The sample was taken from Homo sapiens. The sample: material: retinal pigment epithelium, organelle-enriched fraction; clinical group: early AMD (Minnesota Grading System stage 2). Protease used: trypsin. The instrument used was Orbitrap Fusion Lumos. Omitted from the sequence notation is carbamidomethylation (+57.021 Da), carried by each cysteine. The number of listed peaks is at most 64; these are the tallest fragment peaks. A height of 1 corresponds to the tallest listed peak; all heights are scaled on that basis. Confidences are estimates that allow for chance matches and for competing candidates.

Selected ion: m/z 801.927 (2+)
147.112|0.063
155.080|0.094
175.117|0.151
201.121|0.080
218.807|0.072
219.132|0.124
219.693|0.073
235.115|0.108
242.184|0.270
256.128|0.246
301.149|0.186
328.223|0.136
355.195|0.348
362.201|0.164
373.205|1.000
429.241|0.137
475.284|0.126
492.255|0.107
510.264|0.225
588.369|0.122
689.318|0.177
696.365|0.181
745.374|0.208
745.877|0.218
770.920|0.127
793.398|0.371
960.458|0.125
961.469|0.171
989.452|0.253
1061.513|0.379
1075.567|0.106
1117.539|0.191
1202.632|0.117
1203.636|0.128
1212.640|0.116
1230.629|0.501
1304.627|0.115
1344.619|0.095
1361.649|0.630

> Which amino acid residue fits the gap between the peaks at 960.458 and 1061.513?
A gap of 101.055 fits threonine (T), residue mass 101.048.

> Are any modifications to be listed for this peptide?
None to report.

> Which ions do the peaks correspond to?
155.080 (internal PG), 201.121 (y2-H2O), 219.132 (y2), 235.115 (internal HP), 242.184 (b2), 256.128 (internal PGT), 301.149 (internal GSGV), 355.195 (y4-H2O), 373.205 (y4), 492.255 (y5-H2O), 510.264 (y5), 696.365 (y7), 745.374 (y15 2+), 745.877 (y15 2+ M+1), 793.398 (precursor-NH3 2+), 960.458 (y9), 1061.513 (y10), 1075.567 (b11-H2O), 1202.632 (a12), 1203.636 (a12 M+1), 1212.640 (b12-H2O), 1230.629 (b12), 1304.627 (y13), 1361.649 (y14)

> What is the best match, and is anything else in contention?
LKGSGVTTYSVHPGTV
Match confidence: 99%

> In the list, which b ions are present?
b2 and b12.

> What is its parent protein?
Retinol dehydrogenase 11 (RDH11, Q8TC12), residues 220 to 235.

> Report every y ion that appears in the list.
y2, y4, y5, y7, y9, y10, y13, y14 and y15.

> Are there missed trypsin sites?
Missed after K2; count 1.